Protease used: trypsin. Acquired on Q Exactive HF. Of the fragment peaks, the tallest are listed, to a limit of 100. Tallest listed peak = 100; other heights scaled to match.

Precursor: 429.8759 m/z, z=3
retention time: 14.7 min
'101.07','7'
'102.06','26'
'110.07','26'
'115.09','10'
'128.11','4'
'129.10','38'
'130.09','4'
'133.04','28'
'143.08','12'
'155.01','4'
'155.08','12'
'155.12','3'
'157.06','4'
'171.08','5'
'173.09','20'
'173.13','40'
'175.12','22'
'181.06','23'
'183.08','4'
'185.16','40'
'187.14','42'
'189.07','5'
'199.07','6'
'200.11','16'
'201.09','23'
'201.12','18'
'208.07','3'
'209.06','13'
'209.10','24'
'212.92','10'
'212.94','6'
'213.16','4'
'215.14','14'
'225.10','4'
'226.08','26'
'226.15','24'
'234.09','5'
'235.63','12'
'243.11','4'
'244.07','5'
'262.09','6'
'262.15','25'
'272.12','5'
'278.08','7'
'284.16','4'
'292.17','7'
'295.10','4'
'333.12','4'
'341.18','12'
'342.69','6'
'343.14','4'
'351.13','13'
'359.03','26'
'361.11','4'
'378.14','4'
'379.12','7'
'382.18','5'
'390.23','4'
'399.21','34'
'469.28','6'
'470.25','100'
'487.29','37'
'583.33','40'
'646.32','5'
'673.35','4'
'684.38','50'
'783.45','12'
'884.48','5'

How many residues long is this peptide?
Peptide length = 11 residues.

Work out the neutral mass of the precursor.
1286.606 Da = 3 × (m/z − 1.00728).

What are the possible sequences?
ENC[+57.0215]TVTIAHSR
Estimated confidence: 99%

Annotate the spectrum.
mz,ion
470.25,y(4)
684.38,y(6)
583.33,y(5)
399.21,y(3)
133.04,C(cam) immonium
110.07,H immonium
226.08,b(2)-H2O
102.06,a(1)
262.15,y(2)
175.12,y(1)
200.11,y(3)++
783.45,y(7)
235.63,y(4)++
292.17,y(5)++
342.69,y(6)++
382.18,y(3)-NH3

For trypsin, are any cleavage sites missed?
There are none.